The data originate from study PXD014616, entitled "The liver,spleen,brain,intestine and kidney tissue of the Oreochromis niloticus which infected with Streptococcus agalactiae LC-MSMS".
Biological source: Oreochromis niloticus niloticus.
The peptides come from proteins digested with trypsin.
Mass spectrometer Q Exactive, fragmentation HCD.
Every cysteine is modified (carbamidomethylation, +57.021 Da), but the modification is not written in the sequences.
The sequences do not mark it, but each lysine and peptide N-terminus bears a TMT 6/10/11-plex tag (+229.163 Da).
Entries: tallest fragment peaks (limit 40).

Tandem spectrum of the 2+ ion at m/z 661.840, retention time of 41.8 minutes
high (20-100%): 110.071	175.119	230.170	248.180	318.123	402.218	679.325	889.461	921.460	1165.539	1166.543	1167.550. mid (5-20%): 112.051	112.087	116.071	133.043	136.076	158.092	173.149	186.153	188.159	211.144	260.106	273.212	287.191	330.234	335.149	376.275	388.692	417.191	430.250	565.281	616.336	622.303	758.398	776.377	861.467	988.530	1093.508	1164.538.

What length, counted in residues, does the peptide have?
Residue count: 10.

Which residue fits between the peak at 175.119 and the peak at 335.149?
Taking the difference yields 160.030, in agreement with cysteine (C) with carbamidomethylation, residue mass 160.031.

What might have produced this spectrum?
{"GDYGGPLVCR": "99%"}

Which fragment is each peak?
* 112.087 = imm. R-NH3
* 133.043 = imm. C(cam)
* 136.076 = imm. Y
* 158.092 = y1-NH3
* 175.119 = y1
* 211.144 = int PL
* 230.170 = whole tag
* 260.106 = int VC
* 287.191 = b1
* 318.123 = y2-NH3
* 335.149 = y2
* 402.218 = b2
* 417.191 = y3-NH3
* 565.281 = b3
* 622.303 = b4
* 679.325 = b5
* 758.398 = y7
* 776.377 = b6
* 861.467 = a7
* 889.461 = b7
* 921.460 = y8
* 988.530 = b8

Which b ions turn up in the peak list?
b1, b2, b3, b4, b5, b6, b7 and b8.

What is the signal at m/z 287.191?
m/z 287.191 is due to b1, that is, the first residue (G), charge 1+.

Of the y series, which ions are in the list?
y1, y2, y7 and y8.